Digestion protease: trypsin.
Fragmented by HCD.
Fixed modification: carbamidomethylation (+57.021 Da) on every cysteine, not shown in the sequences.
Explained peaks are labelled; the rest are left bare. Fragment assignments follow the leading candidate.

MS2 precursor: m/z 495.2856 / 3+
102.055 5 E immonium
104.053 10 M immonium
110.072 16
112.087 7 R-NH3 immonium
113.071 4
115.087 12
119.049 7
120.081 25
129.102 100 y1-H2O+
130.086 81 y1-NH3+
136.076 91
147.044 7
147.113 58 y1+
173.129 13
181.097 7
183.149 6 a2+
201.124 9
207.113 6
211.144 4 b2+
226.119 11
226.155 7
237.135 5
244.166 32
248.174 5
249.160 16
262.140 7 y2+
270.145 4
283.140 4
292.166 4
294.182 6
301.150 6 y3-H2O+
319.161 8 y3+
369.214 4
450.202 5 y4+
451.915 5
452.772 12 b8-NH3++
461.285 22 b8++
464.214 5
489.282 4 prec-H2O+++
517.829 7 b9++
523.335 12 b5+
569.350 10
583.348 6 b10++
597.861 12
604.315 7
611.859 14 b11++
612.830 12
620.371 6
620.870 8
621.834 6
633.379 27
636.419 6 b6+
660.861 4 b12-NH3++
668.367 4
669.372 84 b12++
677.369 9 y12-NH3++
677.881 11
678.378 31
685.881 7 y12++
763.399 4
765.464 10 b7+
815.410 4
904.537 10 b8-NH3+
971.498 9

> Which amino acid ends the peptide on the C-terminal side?
Residue: lysine (K).

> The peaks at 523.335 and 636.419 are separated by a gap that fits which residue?
The residue mass of leucine or isoleucine (L/I) is 113.084, which matches the gap of 113.084.

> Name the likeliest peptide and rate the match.
LPRGVLERIMGDK 99%